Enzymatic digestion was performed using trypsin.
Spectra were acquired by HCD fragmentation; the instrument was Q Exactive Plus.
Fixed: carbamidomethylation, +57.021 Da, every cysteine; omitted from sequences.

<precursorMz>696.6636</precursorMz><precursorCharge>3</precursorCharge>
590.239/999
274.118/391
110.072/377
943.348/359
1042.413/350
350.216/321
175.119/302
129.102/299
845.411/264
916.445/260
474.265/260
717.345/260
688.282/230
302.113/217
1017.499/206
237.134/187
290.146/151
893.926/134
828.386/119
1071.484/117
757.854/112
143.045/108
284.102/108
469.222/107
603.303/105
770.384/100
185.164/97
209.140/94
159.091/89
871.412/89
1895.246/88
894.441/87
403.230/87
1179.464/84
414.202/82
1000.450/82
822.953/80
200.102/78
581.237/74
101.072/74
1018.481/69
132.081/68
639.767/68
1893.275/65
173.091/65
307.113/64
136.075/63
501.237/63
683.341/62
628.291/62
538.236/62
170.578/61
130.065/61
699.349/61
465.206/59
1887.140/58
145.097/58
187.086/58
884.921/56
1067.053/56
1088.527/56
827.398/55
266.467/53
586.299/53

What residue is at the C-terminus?
Arginine, R.

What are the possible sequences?
* DWGSKPGSGGAATAQNEAIDR [0.99]

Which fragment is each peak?
175.119 y1, 290.146 y2, 403.230 y3, 474.265 y4, 603.303 y5, 717.345 y6, 845.411 y7, 916.445 y8, 1017.499 y9, 1088.527 y10, 757.854 y16++, 893.926 y19++, 302.113 b2, 465.206 b10++, 1000.450 b11, 1071.484 b12, 699.349 y6-H2O, 827.398 y7-H2O, 828.386 y7-NH3, 414.202 y7-H2O++, 884.921 y19-H2O++, 284.102 b2-H2O, 274.118 a2, 200.102 GAA internal, 101.072 Imm-Q, 159.091 Imm-W
Probable second peptide in the scan: LVHVEDDDMYR, 2+, precursor 696.32. Ions: 350.216 b3, 469.222 y3, 943.348 y7, 1042.413 y8, 1179.464 y9